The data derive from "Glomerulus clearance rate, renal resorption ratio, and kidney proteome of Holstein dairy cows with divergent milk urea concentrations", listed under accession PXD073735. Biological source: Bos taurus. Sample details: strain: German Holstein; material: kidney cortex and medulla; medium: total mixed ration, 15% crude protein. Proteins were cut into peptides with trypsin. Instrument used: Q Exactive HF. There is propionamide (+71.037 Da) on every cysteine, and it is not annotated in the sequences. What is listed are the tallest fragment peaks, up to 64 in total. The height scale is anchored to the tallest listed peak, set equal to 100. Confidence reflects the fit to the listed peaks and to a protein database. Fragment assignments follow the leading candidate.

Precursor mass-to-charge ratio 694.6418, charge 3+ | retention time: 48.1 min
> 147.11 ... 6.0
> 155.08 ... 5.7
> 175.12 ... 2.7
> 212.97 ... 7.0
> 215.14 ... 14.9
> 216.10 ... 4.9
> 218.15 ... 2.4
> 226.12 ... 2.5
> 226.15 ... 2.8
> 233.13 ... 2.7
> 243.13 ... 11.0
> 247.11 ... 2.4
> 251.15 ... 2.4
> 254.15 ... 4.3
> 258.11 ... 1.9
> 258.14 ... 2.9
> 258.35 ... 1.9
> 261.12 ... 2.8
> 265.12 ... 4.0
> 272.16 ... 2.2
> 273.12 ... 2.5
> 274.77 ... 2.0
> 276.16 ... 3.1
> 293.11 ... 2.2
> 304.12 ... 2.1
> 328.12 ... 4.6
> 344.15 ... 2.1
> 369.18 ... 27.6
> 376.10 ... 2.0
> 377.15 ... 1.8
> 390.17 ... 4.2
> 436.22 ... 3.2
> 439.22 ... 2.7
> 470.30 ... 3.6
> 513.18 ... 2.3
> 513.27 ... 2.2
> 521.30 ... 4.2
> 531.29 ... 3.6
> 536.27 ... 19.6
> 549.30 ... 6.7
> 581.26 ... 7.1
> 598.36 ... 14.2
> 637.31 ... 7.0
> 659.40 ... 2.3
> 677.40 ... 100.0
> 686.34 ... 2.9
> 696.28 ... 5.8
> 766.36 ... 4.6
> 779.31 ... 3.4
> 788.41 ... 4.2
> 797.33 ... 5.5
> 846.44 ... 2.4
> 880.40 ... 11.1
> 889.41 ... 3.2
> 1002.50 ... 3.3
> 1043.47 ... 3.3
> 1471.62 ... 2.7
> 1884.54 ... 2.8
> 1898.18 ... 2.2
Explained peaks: 369.18 internal-PGVD; 536.27 y4; 215.14 a2; 880.40 y7; 243.13 b2; 637.31 y5; 147.11 y1; 328.12 internal-DPD; 766.36 y6; 254.15 internal-PGV; 390.17 internal-PYE; 1043.47 y8; 276.16 y2; 258.14 y2-H2O; 439.22 y3; 1471.62 y12
ID: IEPGVDPDDTYNETPYEK
Confidence: 0.99
Modifications: none | Chemical formula: C91H132N20O36 | Calculated mass: 2080.9113 Da | Precursor mass error: -3.7 ppm | Intensity explained: 34% | Backbone bonds with an ion: 10 of 17 | Precursor neutral mass: 2080.904 Da